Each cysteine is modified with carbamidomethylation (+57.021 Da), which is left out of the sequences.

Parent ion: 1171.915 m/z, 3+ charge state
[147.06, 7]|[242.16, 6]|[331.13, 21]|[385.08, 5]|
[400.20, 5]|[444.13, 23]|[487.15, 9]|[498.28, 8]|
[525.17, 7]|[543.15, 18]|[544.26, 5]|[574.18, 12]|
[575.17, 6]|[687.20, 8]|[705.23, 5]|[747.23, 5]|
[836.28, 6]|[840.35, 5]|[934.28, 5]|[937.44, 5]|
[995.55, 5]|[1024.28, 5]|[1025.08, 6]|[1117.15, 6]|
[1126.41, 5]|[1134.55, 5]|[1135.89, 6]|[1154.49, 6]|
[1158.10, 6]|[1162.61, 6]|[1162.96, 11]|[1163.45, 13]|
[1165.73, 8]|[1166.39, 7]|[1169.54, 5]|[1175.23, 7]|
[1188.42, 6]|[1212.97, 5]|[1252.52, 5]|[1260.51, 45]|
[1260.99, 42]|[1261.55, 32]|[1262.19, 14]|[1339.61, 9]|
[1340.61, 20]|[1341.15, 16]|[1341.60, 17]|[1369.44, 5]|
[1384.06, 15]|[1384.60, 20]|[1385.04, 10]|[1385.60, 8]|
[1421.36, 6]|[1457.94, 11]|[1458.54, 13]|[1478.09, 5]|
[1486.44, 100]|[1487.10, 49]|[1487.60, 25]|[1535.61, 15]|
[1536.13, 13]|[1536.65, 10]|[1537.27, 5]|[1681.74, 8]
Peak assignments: 147.06 [y1], 487.15 [y4], 574.18 [y5], 687.20 [y6], 937.44 [y8], 1339.61 [y12], 1681.74 [y15], 1134.55 [y21^2+], 1260.51 [y24^2+], 1340.61 [y25^2+], 1384.60 [y26^2+], 1457.94 [y27^2+], 1486.44 [y28^2+], 1535.61 [y29^2+], 331.13 [b4], 444.13 [b5], 543.15 [b6], 747.23 [b8], 525.17 [b6-H2O], 544.26 [b6 13C]
Best candidate: DSGALVGFSCPGVQDSAALTIQESSVHILSPQDK (90%)
Molecular formula: C150H241N41O54S; Bonds covered: 15 of 33; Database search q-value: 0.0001; Source protein: Obscurin-like protein 1 (Obsl1, D3YYU8); Species: Mus musculus

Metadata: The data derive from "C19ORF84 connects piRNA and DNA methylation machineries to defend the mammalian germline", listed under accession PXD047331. This sample is of Mus musculus origin. The protease here was trypsin. Mass spectrometer: Orbitrap Fusion Lumos. Fragmentation method: HCD. Fragment masses are of low resolution, good to about 0.5 m/z.